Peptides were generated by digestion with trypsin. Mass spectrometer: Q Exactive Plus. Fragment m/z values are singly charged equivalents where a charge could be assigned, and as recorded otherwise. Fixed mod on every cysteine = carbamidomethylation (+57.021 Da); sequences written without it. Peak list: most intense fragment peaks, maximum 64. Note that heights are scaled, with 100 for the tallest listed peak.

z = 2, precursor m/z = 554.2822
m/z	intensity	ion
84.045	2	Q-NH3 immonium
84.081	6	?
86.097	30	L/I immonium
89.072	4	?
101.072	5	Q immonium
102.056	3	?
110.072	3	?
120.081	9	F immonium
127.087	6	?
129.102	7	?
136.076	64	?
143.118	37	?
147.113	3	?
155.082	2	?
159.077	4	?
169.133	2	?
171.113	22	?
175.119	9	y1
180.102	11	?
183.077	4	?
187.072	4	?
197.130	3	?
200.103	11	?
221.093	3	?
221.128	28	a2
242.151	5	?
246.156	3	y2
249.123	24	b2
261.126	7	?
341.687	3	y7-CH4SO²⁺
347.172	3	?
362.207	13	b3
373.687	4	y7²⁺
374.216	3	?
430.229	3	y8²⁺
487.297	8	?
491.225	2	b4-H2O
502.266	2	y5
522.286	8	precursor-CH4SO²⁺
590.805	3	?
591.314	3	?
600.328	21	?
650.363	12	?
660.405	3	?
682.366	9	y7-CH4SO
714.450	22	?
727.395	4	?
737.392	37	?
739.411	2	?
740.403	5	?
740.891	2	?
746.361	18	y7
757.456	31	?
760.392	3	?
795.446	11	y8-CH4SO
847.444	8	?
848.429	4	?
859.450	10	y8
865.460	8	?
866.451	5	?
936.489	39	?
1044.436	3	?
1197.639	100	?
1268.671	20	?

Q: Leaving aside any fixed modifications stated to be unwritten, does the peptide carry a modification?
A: Reportable modification: yes; oxidation on M4.

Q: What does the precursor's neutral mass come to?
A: In daltons, 1106.550, from (m/z − 1.00728) × 2.

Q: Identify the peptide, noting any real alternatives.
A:
* TFIM[Oxidation]PGQAAR | 98%